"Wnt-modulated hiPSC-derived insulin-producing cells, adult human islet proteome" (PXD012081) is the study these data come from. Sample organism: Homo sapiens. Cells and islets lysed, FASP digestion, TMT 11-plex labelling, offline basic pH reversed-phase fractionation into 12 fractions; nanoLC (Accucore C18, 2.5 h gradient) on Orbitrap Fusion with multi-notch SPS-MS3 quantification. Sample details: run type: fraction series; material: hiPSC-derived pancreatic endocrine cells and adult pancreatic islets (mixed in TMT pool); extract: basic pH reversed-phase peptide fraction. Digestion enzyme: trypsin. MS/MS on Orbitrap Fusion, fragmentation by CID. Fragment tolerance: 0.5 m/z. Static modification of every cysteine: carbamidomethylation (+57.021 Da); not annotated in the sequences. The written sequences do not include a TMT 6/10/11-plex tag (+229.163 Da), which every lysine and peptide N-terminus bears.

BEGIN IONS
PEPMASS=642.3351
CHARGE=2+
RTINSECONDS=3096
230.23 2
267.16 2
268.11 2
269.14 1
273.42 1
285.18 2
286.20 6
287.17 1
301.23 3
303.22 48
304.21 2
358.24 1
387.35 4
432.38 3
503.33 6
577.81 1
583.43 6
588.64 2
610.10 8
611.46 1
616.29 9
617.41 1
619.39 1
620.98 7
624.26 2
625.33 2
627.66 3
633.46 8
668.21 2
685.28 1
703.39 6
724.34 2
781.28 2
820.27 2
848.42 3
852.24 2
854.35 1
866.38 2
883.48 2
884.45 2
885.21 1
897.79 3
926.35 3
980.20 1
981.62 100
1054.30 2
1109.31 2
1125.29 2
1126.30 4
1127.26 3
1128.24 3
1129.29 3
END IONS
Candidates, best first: {"AMALSYDQR": "99%"}
Elemental formula: C52[13C]4H91N14[15N]O17S; Precursor error: +1.1 ppm; Intensity explained: 69%; Backbone bonds with an ion: 7 of 8; Protein match: Lipopolysaccharide-responsive and beige-like anchor protein (LRBA, P50851); Location: 2826-2834; Taxon: Homo sapiens
Marked peaks: 285.18 (y2-H2O); 286.20 (y2-NH3); 301.23 (b1); 303.22 (y2); 432.38 (b2); 503.33 (b3); 616.29 (b4); 617.41 (b4 isotope); 633.46 (parent-H2O++); 703.39 (b5); 781.28 (y6); 848.42 (b6-H2O); 866.38 (b6); 981.62 (b7)